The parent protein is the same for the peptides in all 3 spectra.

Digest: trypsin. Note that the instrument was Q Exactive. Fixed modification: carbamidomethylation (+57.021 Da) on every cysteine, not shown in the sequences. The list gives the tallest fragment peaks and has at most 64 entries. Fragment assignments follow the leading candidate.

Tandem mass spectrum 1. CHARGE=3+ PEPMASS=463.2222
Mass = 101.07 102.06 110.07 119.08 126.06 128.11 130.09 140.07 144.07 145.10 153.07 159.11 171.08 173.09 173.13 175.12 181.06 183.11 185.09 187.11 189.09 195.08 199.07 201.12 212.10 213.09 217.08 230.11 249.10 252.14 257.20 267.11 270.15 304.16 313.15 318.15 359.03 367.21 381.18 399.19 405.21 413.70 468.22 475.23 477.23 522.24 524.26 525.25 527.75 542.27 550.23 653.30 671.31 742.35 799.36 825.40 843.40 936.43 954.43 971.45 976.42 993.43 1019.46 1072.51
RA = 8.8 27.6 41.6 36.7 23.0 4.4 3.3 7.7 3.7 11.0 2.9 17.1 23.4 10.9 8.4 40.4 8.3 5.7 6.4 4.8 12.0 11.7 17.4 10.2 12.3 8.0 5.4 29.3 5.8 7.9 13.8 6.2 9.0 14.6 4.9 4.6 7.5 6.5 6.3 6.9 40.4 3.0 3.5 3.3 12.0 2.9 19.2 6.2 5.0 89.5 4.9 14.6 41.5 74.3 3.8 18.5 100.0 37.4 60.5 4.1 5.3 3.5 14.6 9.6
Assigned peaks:
mz,ion
175.12,y1
304.16,y2
405.21,y3
542.27,y4
671.31,y5
742.35,y6
843.40,y7
971.45,y8
1072.51,y9
217.08,b2
524.26,y4-H2O
525.25,y4-NH3
653.30,y5-H2O
825.40,y7-H2O
954.43,y8-NH3
477.23,y8-H2O^2+
527.75,y9-H2O^2+
199.07,b2-H2O
399.19,b4-H2O
102.06,a1
189.09,a2
145.10,int. TA-CO
159.11,int. SV-CO
173.09,int. TA
173.13,int. VT-CO
183.11,int. VT-H2O
187.11,int. SV
201.12,int. VT
212.10,int. TQ-H2O
230.11,int. TQ
249.10,int. EH-H2O
267.11,int. EH
110.07,immonium H
Best candidate: ESVTQTAEHTER
Match probability: 0.99

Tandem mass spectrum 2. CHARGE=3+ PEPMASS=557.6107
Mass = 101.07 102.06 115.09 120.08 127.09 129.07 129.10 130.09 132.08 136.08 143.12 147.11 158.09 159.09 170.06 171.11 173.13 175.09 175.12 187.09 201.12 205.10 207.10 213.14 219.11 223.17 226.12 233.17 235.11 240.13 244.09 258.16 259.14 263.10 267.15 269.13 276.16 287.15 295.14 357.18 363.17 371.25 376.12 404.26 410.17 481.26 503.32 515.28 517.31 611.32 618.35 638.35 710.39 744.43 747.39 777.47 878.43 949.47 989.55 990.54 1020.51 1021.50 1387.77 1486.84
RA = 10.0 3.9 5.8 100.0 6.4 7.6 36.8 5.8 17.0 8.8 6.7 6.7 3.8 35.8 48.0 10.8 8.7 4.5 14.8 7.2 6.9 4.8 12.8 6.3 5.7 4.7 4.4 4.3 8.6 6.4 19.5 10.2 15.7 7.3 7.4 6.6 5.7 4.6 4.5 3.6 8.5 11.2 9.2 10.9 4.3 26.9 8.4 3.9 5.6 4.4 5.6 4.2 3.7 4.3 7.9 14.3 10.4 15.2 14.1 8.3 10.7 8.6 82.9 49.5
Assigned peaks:
mz,ion
147.11,y1
276.16,y2
404.26,y3
503.32,y4
618.35,y5
747.39,y6
878.43,y7
949.47,y8
1020.51,y9
171.11,b2
357.18,b4
129.10,y1-H2O
130.09,y1-NH3
143.12,a2
244.09,int. GAD
376.12,int. MED
410.17,int. DFF
102.06,immonium E
120.08,immonium F
Best candidate: IGADFFAAMEDVKEK
Match probability: 0.99
Another precursor seems to contribute: WVIERPDLFIQTR, 3+, precursor 558.31. Ions: y1 175.12, y4 517.31, y6 777.47, y8 989.55, y11 1387.77, y12 1486.84

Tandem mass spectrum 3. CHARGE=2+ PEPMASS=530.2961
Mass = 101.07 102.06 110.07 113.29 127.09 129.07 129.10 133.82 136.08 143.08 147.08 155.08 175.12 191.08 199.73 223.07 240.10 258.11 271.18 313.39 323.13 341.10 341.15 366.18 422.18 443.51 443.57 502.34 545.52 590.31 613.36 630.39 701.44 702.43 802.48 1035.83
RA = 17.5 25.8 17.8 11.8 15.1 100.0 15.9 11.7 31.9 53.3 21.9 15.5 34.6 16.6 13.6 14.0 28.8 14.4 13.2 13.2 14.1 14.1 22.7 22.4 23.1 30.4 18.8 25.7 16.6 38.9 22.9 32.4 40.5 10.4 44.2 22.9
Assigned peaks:
mz,ion
175.12,y1
502.34,y4
630.39,y5
701.44,y6
802.48,y7
258.11,b2
271.18,y2-NH3
613.36,y5-NH3
240.10,b2-H2O
341.15,b3-H2O
102.06,a1
101.07,immonium Q
Best candidate: EQTAQLTLR
Match probability: 0.99

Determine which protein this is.
Elongation factor G (fusA, A0AA87NUB7, Treponema medium).

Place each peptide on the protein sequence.
IGADFFAAMEDVKEK (135-149), ESVTQTAEHTER (479-490), EQTAQLTLR (499-507).

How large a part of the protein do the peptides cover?
Out of 687 residues, 36; that is 5%.